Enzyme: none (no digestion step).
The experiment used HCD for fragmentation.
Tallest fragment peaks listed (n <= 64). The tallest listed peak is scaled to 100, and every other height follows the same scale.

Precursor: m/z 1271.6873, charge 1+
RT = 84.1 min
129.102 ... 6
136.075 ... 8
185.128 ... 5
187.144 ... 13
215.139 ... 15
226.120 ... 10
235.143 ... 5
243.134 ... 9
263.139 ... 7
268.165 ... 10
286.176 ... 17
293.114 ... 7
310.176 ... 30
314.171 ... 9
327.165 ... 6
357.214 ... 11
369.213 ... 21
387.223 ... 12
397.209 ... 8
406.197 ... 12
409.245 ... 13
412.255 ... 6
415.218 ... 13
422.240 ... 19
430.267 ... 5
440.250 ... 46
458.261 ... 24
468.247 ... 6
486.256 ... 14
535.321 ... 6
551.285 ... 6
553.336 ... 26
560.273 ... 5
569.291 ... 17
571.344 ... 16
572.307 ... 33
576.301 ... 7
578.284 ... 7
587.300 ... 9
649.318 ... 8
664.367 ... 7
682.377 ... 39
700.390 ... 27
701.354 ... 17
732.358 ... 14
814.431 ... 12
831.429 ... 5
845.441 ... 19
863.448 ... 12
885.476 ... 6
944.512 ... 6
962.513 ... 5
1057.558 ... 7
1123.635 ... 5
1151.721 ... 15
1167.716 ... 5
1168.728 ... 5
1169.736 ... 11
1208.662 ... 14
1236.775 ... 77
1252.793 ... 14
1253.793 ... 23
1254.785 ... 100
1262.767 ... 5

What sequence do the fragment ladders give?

Converting the precursor at m/z 1271.6873 (1+) to neutral mass gives 1270.680 Da.

y series from the C-terminal end, starting value H2O + H+ (19.018):
y2 310.176: +291.158 = maybe K + Y; order not shown
y3 409.245: +99.069 = V
y4 572.307: +163.062 = Y
y5 701.354: +129.047 = E
y6 814.431: +113.077 = L/I
y7 885.476: +71.045 = A
y9 1057.558: +172.082 = maybe A + T; order not shown
Step from the final y ion to the whole peptide (MH+): 214.13 = maybe L/I + T; order not shown

b series from the N-terminal end, starting value H+ (1.007):
b2 215.139: +214.132 = maybe L/I + T; order not shown
b3 286.176: +71.037 = A
b4 387.223: +101.047 = T
b5 458.261: +71.038 = A
b6 571.344: +113.083 = L/I
b7 700.390: +129.046 = E
b8 863.448: +163.058 = Y
b9 962.513: +99.065 = V
Beyond the last b ion, up to the whole peptide (MH+, less water): 291.16 = maybe K + Y; order not shown

Combined: [214.132]ATALEYV[291.158]. These steps give only the mass of each gap. Read L as L or I.

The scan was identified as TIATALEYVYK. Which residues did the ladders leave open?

214.132: TI, 214.132 by calculation
291.158: YK, 291.158 by calculation
Its calculated mass is 1270.681 Da, and the precursor gives 1270.680.

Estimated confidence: 99%
Assigned peaks: y(1)-H2O = 129.102, imm Y = 136.075, int(IA) = 185.128, a(2) = 187.144, b(2) = 215.139, int(YV-CO) = 235.143, int(LE) = 243.134, int(YV) = 263.139, b(3) = 286.176, int(EY) = 293.114, y(2) = 310.176, int(ALE) = 314.171, int(IATA) = 357.214, b(4) = 387.223, int(LEY) = 406.197, y(3) = 409.245, int(TALE) = 415.218, a(5) = 430.267, b(5)-H2O = 440.250, b(5) = 458.261, b(6)-H2O = 553.336, b(6) = 571.344, y(4) = 572.307, b(7)-H2O = 682.377, b(7) = 700.390, y(5) = 701.354, y(6) = 814.431, b(8)-H2O = 845.441, b(8) = 863.448, y(7) = 885.476, b(9)-H2O = 944.512, b(9) = 962.513, y(9) = 1057.558